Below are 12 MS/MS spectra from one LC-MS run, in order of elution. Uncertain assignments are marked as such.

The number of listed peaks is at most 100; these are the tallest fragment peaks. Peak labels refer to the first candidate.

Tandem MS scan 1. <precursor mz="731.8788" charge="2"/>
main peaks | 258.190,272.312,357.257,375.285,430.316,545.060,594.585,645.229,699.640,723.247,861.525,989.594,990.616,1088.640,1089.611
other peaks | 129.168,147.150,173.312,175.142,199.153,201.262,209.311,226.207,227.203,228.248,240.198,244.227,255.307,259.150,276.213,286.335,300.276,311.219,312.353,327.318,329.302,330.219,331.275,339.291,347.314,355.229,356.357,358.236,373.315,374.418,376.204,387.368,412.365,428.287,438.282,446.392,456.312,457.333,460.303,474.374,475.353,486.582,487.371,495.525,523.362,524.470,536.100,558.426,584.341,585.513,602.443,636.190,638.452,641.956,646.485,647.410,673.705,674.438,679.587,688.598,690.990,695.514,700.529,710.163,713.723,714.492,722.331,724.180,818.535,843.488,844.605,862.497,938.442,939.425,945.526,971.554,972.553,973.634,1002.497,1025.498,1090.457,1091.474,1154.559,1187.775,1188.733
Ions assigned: none made
Top candidate: SSTVVQESSKGTPR 60%
Precursor neutral mass: 1461.743 Da

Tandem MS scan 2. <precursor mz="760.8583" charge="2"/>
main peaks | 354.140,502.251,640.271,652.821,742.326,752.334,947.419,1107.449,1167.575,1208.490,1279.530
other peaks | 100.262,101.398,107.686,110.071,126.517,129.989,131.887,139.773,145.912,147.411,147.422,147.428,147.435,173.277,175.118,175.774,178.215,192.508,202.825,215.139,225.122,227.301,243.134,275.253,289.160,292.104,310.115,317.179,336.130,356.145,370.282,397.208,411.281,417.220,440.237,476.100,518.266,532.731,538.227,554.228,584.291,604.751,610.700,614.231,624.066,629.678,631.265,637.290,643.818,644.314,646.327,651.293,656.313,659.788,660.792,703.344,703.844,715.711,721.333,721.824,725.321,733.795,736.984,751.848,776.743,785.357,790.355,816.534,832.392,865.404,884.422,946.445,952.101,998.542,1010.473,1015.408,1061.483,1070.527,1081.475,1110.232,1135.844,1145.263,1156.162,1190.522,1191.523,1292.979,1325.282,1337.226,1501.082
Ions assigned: 175.118 [y1 +R]; 440.237 [y4 +GHA]; 656.313 [y6 +TD]; 785.357 [y7 +E]; 884.422 [y8 +V]; 1070.527 [y10 +SV]; 1167.575 [y11 +P]; 584.291 [y11(2+)]; 652.821 [y12(2+) +H]; 703.344 [y13(2+) +T]; 354.140 [b3 +DTH]; 538.227 [b5 +PS]; 637.290 [b6 +V]; 865.404 [b8 +VE]; 1081.475 [b10 +TD]; 643.818 [y12-H2O(2+)]; 644.314 [y12-NH3(2+)]; 336.130 [b3-H2O]; 751.848 [precursor-H2O(2+)]; 310.115 [int(DGH)]; 110.071 [imm(H)]; 703.844 [y13(2+) 13C]
Top candidate: DTHPSVVETDGHAR 99%
Modifications: none
Calculated mass: 1519.7015 Da
Matched intensity: 35%
Precursor neutral mass: 1519.702 Da
Order not fixed by the main ion series: T9-D10, G11-A13

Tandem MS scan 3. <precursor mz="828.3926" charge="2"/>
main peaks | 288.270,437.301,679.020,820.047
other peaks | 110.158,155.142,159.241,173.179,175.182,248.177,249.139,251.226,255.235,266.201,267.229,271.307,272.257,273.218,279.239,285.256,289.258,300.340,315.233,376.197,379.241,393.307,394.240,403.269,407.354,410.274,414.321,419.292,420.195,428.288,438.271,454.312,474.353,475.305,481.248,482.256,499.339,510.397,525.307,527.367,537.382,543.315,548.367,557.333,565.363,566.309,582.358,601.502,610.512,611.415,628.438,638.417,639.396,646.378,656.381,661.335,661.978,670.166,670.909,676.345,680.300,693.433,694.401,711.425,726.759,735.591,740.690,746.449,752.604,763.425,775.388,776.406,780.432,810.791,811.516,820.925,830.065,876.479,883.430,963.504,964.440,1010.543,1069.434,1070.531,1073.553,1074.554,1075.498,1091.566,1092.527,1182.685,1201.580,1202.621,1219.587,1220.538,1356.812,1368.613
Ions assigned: none made
Top candidate: WIHQQSTEGDADIR 60%
Precursor neutral mass: 1654.771 Da

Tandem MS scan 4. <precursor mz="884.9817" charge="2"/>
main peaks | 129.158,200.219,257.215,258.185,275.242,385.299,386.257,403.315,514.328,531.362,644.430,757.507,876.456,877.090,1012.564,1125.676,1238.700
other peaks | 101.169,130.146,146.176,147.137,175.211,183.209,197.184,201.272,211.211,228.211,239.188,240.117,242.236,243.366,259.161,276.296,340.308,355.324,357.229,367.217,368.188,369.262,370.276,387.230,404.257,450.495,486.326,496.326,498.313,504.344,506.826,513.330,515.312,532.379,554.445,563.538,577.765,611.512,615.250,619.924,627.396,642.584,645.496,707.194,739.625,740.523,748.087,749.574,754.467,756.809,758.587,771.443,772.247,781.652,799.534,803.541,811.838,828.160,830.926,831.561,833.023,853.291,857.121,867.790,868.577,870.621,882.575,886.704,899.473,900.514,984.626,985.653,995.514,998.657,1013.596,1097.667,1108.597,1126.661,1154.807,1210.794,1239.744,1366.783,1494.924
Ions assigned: 615.250 [b5]; 876.456 [precursor-NH3(2+)]
Top candidate: NLEEERQILLQQQK 60%
Precursor neutral mass: 1767.949 Da

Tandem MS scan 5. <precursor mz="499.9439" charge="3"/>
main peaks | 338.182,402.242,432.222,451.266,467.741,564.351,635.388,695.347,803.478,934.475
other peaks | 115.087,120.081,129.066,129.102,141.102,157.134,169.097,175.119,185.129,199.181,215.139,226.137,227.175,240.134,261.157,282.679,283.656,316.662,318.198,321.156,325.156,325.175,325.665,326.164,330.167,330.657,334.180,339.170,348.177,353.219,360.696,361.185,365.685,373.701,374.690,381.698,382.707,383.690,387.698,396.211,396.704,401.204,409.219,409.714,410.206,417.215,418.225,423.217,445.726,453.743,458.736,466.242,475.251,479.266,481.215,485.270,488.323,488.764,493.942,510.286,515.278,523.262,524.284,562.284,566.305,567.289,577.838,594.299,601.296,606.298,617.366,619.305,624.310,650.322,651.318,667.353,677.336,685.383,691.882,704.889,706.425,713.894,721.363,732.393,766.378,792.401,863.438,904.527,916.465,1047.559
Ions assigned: 175.119 [y1 +R]; 338.182 [y2 +Y]; 451.266 [y3 +L]; 226.137 [y3(2+)]; 564.351 [y4 +L]; 282.679 [y4(2+)]; 635.388 [y5 +A]; 318.198 [y5(2+)]; 706.425 [y6 +A]; 803.478 [y7 +P]; 402.242 [y7(2+)]; 904.527 [y8 +T]; 577.838 [y10(2+) +HL]; 685.383 [y12(2+) +SQ]; 713.894 [y13(2+) +G]; 129.066 [b2 +AG]; 481.215 [b5 +SQH]; 594.299 [b6 +L]; 695.347 [b7 +T]; 348.177 [b7(2+)]; 792.401 [b8 +P]; 396.704 [b8(2+)]; 863.438 [b9 +A]; 432.222 [b9(2+)]; 934.475 [b10 +A]; 467.741 [b10(2+)]; 1047.559 [b11 +L]; 524.284 [b11(2+)]; 321.156 [y2-NH3]; 704.889 [y13-H2O(2+)]; 677.336 [b7-H2O]; 339.170 [b7-H2O(2+)]; 387.698 [b8-H2O(2+)]; 423.217 [b9-H2O(2+)]; 916.465 [b10-H2O]; 458.736 [b10-H2O(2+)]; 515.278 [b11-H2O(2+)]; 566.305 [a6]; 667.353 [a7]; 493.942 [precursor-H2O(3+)]; 141.102 [int(PA-CO)]; 157.134 [int(AL-CO)]; 169.097 [int(PA)]; 185.129 [int(AL)]; 199.181 [int(LL-CO)]; 215.139 [int(LT)]; 227.175 [int(LL)]; 240.134 [int(PAA)]; 353.219 [int(PAAL)]; 466.242 [int(SQHL)]
Top candidate: AGSQHLTPAALLYR 99%
Modifications: none
Calculated mass: 1496.8100 Da
Matched intensity: 83%
Precursor neutral mass: 1496.810 Da
Order not fixed by the main ion series: S3-Q4

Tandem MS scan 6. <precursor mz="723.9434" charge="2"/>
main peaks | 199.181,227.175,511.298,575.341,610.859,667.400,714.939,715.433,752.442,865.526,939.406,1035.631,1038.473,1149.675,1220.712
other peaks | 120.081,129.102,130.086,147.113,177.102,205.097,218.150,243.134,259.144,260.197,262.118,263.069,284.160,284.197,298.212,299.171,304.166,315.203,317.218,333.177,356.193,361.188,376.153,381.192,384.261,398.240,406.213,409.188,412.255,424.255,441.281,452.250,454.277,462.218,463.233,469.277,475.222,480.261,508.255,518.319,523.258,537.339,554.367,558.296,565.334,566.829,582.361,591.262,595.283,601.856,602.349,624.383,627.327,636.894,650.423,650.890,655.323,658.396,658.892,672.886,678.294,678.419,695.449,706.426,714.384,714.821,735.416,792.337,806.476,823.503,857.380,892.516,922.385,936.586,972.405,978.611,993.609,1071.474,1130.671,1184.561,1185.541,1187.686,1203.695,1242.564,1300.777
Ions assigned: 147.113 [y1 +K]; 260.197 [y2 +L]; 317.218 [y3 +G]; 454.277 [y4 +H]; 511.298 [y5 +G]; 624.383 [y6 +L]; 752.442 [y7 +Q]; 865.526 [y8 +L]; 978.611 [y9 +L]; 1035.631 [y10 +G]; 518.319 [y10(2+)]; 1149.675 [y11 +N]; 575.341 [y11(2+)]; 1220.712 [y12 +A]; 610.859 [y12(2+)]; 667.400 [y13(2+) +L]; 227.175 [b2 +IL]; 298.212 [b3 +A]; 412.255 [b4 +N]; 469.277 [b5 +G]; 582.361 [b6 +L]; 695.449 [b7 +L]; 823.503 [b8 +Q]; 936.586 [b9 +L]; 993.609 [b10 +G]; 1130.671 [b11 +H]; 1187.686 [b12 +G]; 1300.777 [b13 +L]; 650.890 [b13(2+)]; 129.102 [y1-H2O]; 130.086 [y1-NH3]; 735.416 [y7-NH3]; 566.829 [y11-NH3(2+)]; 1203.695 [y12-NH3]; 602.349 [y12-NH3(2+)]; 658.892 [y13-NH3(2+)]; 452.250 [b5-NH3]; 565.334 [b6-NH3]; 678.419 [b7-NH3]; 806.476 [b8-NH3]; 199.181 [a2]; 384.261 [a4]; 441.281 [a5]; 554.367 [a6]; 714.939 [precursor-H2O(2+)]; 715.433 [precursor-NH3(2+)]; 284.197 [int(GLL)]; 299.171 [int(LAN)]; 356.193 [int(LANG)]; 398.240 [int(NGLL)]
Top candidate: ILANGLLQLGHGLK 99%
Modifications: none
Calculated mass: 1445.8718 Da
Matched intensity: 66%
Precursor neutral mass: 1445.872 Da
Order not fixed by the main ion series: none

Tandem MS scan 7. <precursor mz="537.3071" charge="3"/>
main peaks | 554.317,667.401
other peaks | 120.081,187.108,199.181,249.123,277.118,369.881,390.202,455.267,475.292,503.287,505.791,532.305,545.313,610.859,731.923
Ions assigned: 455.267 [y8(2+)]; 505.791 [y9(2+) +T]; 554.317 [y10(2+) +P]; 610.859 [y11(2+) +L]; 667.401 [y12(2+) +L]; 731.923 [y13(2+) +E]; 277.118 [b2 +FE]; 390.202 [b3 +L]; 503.287 [b4 +L]; 545.313 [y10-H2O(2+)]; 249.123 [a2]; 475.292 [a4]; 120.081 [imm(F)]
Top candidate: FELLPTPPLSPSRR 90%
Modifications: none
Calculated mass: 1608.8988 Da
Matched intensity: 98%
Precursor neutral mass: 1608.899 Da
Order not fixed by the main ion series: P7-R14

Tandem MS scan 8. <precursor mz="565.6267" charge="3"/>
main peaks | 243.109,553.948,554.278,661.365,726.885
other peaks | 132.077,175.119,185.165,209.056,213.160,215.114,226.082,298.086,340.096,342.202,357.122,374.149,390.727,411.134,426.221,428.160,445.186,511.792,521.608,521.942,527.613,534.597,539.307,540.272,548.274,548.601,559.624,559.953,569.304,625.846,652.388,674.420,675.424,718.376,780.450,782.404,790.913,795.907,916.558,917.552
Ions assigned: 175.119 [y1 +R]; 426.221 [y3 +NH]; 539.307 [y4 +L]; 652.388 [y5 +L]; 780.450 [y6 +Q]; 390.727 [y6(2+)]; 511.792 [y8(2+) +LE]; 569.304 [y9(2+) +D]; 625.846 [y10(2+) +L]; 661.365 [y11(2+) +A]; 726.885 [y12(2+) +M]; 790.913 [y13(2+) +Q]; 527.613 [y13(3+)]; 243.109 [b2 +NQ]; 374.149 [b3 +M]; 445.186 [b4 +A]; 718.376 [y12-NH3(2+)]; 782.404 [y13-NH3(2+)]; 226.082 [b2-NH3]; 357.122 [b3-NH3]; 428.160 [b4-NH3]; 215.114 [a2]; 559.624 [precursor-H2O(3+)]; 559.953 [precursor-NH3(3+)]; 342.202 [int(LDL)]
Top candidate: NQMALDLEQLLNHR 99%
Modifications: none
Calculated mass: 1693.8570 Da
Matched intensity: 64%
Precursor neutral mass: 1693.858 Da
Order not fixed by the main ion series: L7-E8, N12-H13

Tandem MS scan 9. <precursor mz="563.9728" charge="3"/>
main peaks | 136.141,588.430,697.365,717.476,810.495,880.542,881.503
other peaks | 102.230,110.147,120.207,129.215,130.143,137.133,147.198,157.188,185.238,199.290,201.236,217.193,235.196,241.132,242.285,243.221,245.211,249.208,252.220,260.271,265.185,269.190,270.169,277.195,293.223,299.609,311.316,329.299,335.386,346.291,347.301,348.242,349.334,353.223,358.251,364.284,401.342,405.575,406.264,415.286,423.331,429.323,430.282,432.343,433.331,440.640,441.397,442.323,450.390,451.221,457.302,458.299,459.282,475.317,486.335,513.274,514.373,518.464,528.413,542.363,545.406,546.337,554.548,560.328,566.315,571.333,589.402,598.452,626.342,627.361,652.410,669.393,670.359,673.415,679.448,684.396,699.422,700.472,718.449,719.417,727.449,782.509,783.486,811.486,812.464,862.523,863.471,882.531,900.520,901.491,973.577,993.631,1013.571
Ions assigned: none made
Top candidate: MHPFLAIYELQSLK 60%
Precursor neutral mass: 1688.897 Da

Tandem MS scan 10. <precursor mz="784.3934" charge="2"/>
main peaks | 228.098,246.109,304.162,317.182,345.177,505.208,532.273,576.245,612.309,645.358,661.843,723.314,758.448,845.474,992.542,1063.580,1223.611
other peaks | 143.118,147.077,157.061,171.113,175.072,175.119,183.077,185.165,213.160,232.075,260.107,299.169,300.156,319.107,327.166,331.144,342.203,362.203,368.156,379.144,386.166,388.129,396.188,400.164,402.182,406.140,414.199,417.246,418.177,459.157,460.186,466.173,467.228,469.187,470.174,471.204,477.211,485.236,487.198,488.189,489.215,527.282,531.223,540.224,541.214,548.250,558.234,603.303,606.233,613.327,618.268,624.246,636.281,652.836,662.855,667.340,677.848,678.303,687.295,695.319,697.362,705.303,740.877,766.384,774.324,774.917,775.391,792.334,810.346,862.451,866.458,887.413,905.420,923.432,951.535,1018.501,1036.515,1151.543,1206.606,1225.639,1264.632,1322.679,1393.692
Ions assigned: 175.119 [y1 +R]; 304.162 [y2 +E]; 417.246 [y3 +I]; 532.273 [y4 +D]; 645.358 [y5 +L]; 758.448 [y6 +L]; 845.474 [y7 +S]; 992.542 [y8 +F]; 1063.580 [y9 +A]; 1223.611 [y10 +C(+57.02)]; 612.309 [y10(2+)]; 1322.679 [y11 +V]; 661.843 [y11(2+)]; 697.362 [y12(2+) +A]; 740.877 [y13(2+) +S]; 175.072 [b2 +SS]; 246.109 [b3 +A]; 345.177 [b4 +V]; 505.208 [b5 +C(+57.02)]; 576.245 [b6 +A]; 723.314 [b7 +F]; 810.346 [b8 +S]; 923.432 [b9 +L]; 1036.515 [b10 +L]; 1151.543 [b11 +D]; 1264.632 [b12 +I]; 603.303 [y10-H2O(2+)]; 652.836 [y11-H2O(2+)]; 157.061 [b2-H2O]; 228.098 [b3-H2O]; 327.166 [b4-H2O]; 487.198 [b5-H2O]; 558.234 [b6-H2O]; 705.303 [b7-H2O]; 792.334 [b8-H2O]; 905.420 [b9-H2O]; 1018.501 [b10-H2O]; 147.077 [a2]; 317.182 [a4]; 477.211 [a5]; 548.250 [a6]; 695.319 [a7]; 775.391 [precursor-H2O(2+)]; 143.118 [int(AV-CO)]; 171.113 [int(AV)]; 232.075 [int(C(+57.02)A)]; 260.107 [int(VC(+57.02))]; 331.144 [int(AVC(+57.02))]; 342.203 [int(LLD)]; 379.144 [int(C(+57.02)AF)]; 402.182 [int(AVC(+57.02)A)]; 418.177 [int(SAVC(+57.02))]; 466.173 [int(C(+57.02)AFS)]
Top candidate: SSAVC(+57.02)AFSLLDIER 99%
Modifications: carbamidomethylation on C5
Calculated mass: 1566.7712 Da
Matched intensity: 90%
Precursor neutral mass: 1566.772 Da
Order not fixed by the main ion series: none

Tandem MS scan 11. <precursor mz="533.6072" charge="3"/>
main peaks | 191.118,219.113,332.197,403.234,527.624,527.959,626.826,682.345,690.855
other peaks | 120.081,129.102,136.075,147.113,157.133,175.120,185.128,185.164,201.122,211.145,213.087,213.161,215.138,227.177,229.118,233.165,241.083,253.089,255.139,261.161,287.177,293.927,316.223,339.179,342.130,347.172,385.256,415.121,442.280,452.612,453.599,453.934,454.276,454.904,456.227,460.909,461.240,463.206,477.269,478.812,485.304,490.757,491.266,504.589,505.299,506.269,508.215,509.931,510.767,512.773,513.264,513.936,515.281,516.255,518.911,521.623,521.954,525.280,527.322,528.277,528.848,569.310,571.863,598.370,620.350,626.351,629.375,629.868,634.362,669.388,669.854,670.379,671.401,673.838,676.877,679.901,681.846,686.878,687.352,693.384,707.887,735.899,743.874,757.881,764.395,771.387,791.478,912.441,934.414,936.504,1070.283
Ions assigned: 175.120 [y1 +R]; 456.227 [y8(2+)]; 512.773 [y9(2+) +L]; 569.310 [y10(2+) +L]; 626.826 [y11(2+) +D]; 690.855 [y12(2+) +Q]; 460.909 [y12(3+)]; 764.395 [y13(2+) +F]; 509.931 [y13(3+)]; 219.113 [b2 +AF]; 347.172 [b3 +Q]; 681.846 [y12-H2O(2+)]; 682.345 [y12-NH3(2+)]; 191.118 [a2]; 120.081 [imm(F)]; 461.240 [y12(3+) 13C]
Top candidate: AFQDLLGHAGDLWR 99%
Modifications: none
Calculated mass: 1597.8001 Da
Matched intensity: 38%
Precursor neutral mass: 1597.800 Da
Order not fixed by the main ion series: G7-W13

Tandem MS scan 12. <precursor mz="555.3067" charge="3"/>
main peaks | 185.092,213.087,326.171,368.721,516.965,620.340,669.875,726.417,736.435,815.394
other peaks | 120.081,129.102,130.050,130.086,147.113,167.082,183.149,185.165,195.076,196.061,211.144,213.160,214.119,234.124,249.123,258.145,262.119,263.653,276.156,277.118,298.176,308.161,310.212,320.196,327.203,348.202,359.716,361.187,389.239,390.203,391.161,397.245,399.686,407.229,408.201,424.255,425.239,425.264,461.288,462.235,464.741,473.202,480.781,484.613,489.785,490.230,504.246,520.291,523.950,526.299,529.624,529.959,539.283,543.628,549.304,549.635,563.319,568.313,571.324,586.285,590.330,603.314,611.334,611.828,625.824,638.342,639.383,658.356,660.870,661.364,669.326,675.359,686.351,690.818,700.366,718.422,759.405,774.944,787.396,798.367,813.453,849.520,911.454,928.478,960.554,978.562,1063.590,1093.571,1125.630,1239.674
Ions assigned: 147.113 [y1 +K]; 276.156 [y2 +E]; 389.239 [y3 +L]; 526.299 [y4 +H]; 263.653 [y4(2+)]; 639.383 [y5 +I]; 320.196 [y5(2+)]; 736.435 [y6 +P]; 368.721 [y6(2+)]; 849.520 [y7 +L]; 425.264 [y7(2+)]; 978.562 [y8 +E]; 489.785 [y8(2+)]; 1125.630 [y9 +F]; 563.319 [y9(2+)]; 1239.674 [y10 +N]; 620.340 [y10(2+)]; 669.875 [y11(2+) +V]; 726.417 [y12(2+) +I]; 484.613 [y12(3+)]; 774.944 [y13(2+) +P]; 516.965 [y13(3+)]; 213.087 [b2 +DP]; 326.171 [b3 +I]; 425.239 [b4 +V]; 539.283 [b5 +N]; 686.351 [b6 +F]; 815.394 [b7 +E]; 928.478 [b8 +L]; 638.342 [b11(2+) +PIH]; 759.405 [b13(2+) +LE]; 129.102 [y1-H2O]; 130.086 [y1-NH3]; 258.145 [y2-H2O]; 718.422 [y6-H2O]; 359.716 [y6-H2O(2+)]; 960.554 [y8-H2O]; 480.781 [y8-H2O(2+)]; 611.334 [y10-H2O(2+)]; 611.828 [y10-NH3(2+)]; 660.870 [y11-H2O(2+)]; 661.364 [y11-NH3(2+)]; 195.076 [b2-H2O]; 308.161 [b3-H2O]; 407.229 [b4-H2O]; 669.326 [b6-NH3]; 798.367 [b7-NH3]; 911.454 [b8-NH3]; 185.092 [a2]; 298.176 [a3]; 397.245 [a4]; 658.356 [a6]; 787.396 [a7]; 549.304 [precursor-H2O(3+)]; 549.635 [precursor-NH3(3+)]; 183.149 [int(PI-CO)]; 185.165 [int(IV-CO)]; 211.144 [int(PI)]; 213.160 [int(IV)]; 214.119 [int(VN)]; 234.124 [int(NF-CO)]; 249.123 [int(FE-CO)]; 262.119 [int(NF)]; 277.118 [int(FE)]; 310.212 [int(PIV)]; 327.203 [int(IVN)]; 348.202 [int(PIH)]; 361.187 [int(VNF)]; 390.203 [int(FEL)]; 391.161 [int(NFE)]; 424.255 [int(PIVN)]; 461.288 [int(LPIH)]; 490.230 [int(VNFE)]; 504.246 [int(NFEL)]; 571.324 [int(PIVNF)]; 590.330 [int(PIHLE)]; 700.366 [int(PIVNFE)]; 120.081 [imm(F)]
Top candidate: DPIVNFELPIHLEK 99%
Modifications: none
Calculated mass: 1662.8981 Da
Matched intensity: 93%
Precursor neutral mass: 1662.898 Da
Order not fixed by the main ion series: none

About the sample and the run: The sample: run type: standard. The technique used to fragment the peptides was HCD. No biological sample was used; the peptides were synthesised.